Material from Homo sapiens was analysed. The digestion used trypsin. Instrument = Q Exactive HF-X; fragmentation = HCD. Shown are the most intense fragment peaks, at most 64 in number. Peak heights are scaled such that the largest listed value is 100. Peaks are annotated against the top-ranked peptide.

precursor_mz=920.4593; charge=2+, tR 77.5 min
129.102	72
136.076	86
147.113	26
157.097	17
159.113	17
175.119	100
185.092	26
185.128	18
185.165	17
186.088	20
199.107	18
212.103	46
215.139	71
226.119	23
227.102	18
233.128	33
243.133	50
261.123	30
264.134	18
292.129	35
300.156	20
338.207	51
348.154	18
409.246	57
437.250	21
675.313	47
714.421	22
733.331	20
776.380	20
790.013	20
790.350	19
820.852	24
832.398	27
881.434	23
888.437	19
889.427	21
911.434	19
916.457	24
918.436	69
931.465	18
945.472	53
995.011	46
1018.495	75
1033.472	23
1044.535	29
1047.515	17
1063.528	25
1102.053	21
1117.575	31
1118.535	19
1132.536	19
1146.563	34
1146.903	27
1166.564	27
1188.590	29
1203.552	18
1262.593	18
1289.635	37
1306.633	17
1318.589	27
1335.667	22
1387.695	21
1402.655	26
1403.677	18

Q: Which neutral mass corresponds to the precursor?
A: 1838.904 Da; that is (m/z − 1.00728) times 2.

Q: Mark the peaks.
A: {"129.102": "y1-H2O", "147.113": "y1", "338.207": "b3", "409.246": "b4", "675.313": "y6-H2O", "918.436": "y8", "1033.472": "y9", "1132.536": "y10", "1203.552": "y11", "1318.589": "y12"}

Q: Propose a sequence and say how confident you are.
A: (-17.03)-QLLALDAVDPQGEEKCK 99%